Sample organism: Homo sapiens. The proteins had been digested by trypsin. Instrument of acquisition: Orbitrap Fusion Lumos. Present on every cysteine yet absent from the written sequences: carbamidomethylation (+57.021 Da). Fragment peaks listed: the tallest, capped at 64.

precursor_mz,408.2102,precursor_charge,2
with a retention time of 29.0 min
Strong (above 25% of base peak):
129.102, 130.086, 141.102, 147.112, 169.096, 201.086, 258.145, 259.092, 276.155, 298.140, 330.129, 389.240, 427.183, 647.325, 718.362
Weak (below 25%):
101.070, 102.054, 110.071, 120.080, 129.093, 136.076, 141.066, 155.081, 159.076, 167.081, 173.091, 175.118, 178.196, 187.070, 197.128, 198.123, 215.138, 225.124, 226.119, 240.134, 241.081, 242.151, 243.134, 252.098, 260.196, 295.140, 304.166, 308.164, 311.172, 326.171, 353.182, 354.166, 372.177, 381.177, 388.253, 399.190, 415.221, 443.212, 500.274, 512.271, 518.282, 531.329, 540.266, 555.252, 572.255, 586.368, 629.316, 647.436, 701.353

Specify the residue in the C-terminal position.
K, that is, lysine.

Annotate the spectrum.
* 147.112 = y1
* 260.196 = y2
* 389.240 = y3
* 518.282 = y4
* 647.325 = y5
* 718.362 = y6
* 169.096 = b2
* 298.140 = b3
* 427.183 = b4
* 129.102 = y1-H2O
* 130.086 = y1-NH3
* 500.274 = y4-H2O
* 629.316 = y5-H2O
* 141.102 = a2
* 399.190 = a4
* 173.091 = int AE-CO
* 201.086 = int AE
* 215.138 = int EL-CO
* 225.124 = int EL-H2O
* 241.081 = int EE-H2O
* 243.134 = int EL
* 259.092 = int EE
* 330.129 = int AEE
* 354.166 = int EEL-H2O
* 372.177 = int EEL
* 102.054 = immonium E

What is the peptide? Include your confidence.
PAEEELK
Certainty: 90%

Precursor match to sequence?
Referenced to the computed m/z of 408.2109, the error is -1.7 ppm.

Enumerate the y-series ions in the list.
y1, y2, y3, y4, y5 and y6.

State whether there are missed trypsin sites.
It has none.